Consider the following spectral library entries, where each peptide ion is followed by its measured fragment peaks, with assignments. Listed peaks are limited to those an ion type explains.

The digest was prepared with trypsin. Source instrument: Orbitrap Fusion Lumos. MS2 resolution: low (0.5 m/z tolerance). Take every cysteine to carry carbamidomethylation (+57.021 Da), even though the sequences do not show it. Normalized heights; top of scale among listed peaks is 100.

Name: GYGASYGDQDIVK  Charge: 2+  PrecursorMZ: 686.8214
129.24 = 17 = y1-H2O;
136.12 = 58 = imm. Y;
147.16 = 23 = y1;
193.13 = 100 = a2;
221.16 = 48 = b2;
228.26 = 9 = y2-H2O;
246.24 = 21 = y2;
278.15 = 88 = b3;
321.26 = 20 = a4;
342.31 = 16 = y3-NH3;
349.18 = 8 = b4;
359.22 = 17 = y3 or y6++;
408.25 = 10 = a5;
418.26 = 7 = b5-H2O;
436.27 = 9 = b5;
469.29 = 9 = y8++;
474.35 = 12 = y4;
567.89 = 7 = y11-H2O++;
571.31 = 11 = a6;
581.33 = 7 = b6-H2O;
585.37 = 6 = y5-NH3;
602.45 = 20 = y5;
628.38 = 6 = a7;
678.05 = 13 = prec-H2O++;
717.41 = 11 = y6;
774.48 = 73 = y7;
775.45 = 7 = y7 isotope;
937.56 = 46 = y8;
1006.53 = 6 = y9-H2O;
1024.57 = 57 = y9;
1025.58 = 10 = y9 isotope;
1095.54 = 9 = y10;
1152.63 = 25 = y11
How sure: secure, 99%

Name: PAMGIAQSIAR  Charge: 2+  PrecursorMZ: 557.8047
141.18 = 65 = a2;
157.23 = 10 = y1-H2O;
169.28 = 100 = b2;
175.23 = 36 = y1;
246.26 = 9 = y2;
300.24 = 17 = b3;
357.29 = 35 = b4;
359.28 = 13 = y3;
442.35 = 21 = a5;
446.45 = 18 = y4;
470.39 = 12 = b5;
549.05 = 22 = prec-H2O++;
574.44 = 25 = y5;
645.49 = 89 = y6;
758.51 = 21 = y7;
815.54 = 87 = y8;
816.55 = 16 = y8 isotope;
946.59 = 96 = y9;
947.62 = 12 = y9 isotope;
1017.58 = 61 = y10;
1018.55 = 8 = y10 isotope
How sure: secure, 99%